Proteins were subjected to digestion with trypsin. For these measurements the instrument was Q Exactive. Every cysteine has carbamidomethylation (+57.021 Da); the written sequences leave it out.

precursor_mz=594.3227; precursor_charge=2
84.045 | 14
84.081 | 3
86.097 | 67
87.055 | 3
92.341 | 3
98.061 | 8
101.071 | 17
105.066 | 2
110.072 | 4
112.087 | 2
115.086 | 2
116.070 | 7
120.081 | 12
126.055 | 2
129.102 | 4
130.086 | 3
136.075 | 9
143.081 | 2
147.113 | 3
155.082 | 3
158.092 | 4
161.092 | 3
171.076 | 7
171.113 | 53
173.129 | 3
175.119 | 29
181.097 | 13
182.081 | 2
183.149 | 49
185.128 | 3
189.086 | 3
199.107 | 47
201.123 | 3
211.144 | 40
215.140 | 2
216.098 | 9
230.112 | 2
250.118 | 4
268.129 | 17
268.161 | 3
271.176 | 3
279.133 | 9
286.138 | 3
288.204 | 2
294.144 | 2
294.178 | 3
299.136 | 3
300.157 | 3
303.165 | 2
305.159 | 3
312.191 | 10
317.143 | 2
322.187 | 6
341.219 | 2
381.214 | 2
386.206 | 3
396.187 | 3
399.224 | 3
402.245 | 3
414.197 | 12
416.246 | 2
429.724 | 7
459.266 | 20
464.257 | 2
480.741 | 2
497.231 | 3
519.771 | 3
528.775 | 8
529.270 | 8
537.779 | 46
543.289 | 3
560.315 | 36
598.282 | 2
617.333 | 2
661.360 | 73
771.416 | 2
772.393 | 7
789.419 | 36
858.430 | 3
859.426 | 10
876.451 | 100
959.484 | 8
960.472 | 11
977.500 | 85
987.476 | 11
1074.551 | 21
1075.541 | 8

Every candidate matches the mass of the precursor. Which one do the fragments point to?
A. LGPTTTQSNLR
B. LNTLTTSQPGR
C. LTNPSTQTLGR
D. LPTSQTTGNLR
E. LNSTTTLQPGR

Answer D: LPTSQTTGNLR. Number of matched b and y ions: 8 for A, 3 for B, 4 for C, 14 for D and 3 for E.

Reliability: 99%
Fragment ions: 175.12 = y1+ +R | 288.20 = y2+ +L | 402.25 = y3+ +N | 459.27 = y4+ +G | 560.32 = y5+ +T | 661.36 = y6+ +T | 789.42 = y7+ +Q | 876.45 = y8+ +S | 977.50 = y9+ +T | 1074.55 = y10+ +P | 537.78 = y10++ | 211.14 = b2+ +LP | 312.19 = b3+ +T | 399.22 = b4+ +S | 158.09 = y1-NH3+ | 271.18 = y2-NH3+ | 543.29 = y5-NH3+ | 771.42 = y7-H2O+ | 772.39 = y7-NH3+ | 386.21 = y7-H2O++ | 859.43 = y8-NH3+ | 429.72 = y8-H2O++ | 959.48 = y9-H2O+ | 960.47 = y9-NH3+ | 480.74 = y9-NH3++ | 528.78 = y10-H2O++ | 529.27 = y10-NH3++ | 294.18 = b3-H2O+ | 381.21 = b4-H2O+ | 183.15 = a2+ | 161.09 = internal-TS-CO | 171.08 = internal-TS-H2O | 171.11 = internal-PT-CO | 181.10 = internal-PT-H2O | 189.09 = internal-TS | 199.11 = internal-PT | 216.10 = internal-SQ | 230.11 = internal-QT | 268.13 = internal-PTS-H2O | 286.14 = internal-PTS | 299.14 = internal-TSQ-H2O | 317.14 = internal-TSQ | 414.20 = internal-PTSQ | 84.05 = imm. Q-NH3 | 86.10 = imm. L/I | 87.06 = imm. N | 101.07 = imm. Q | 112.09 = imm. R-NH3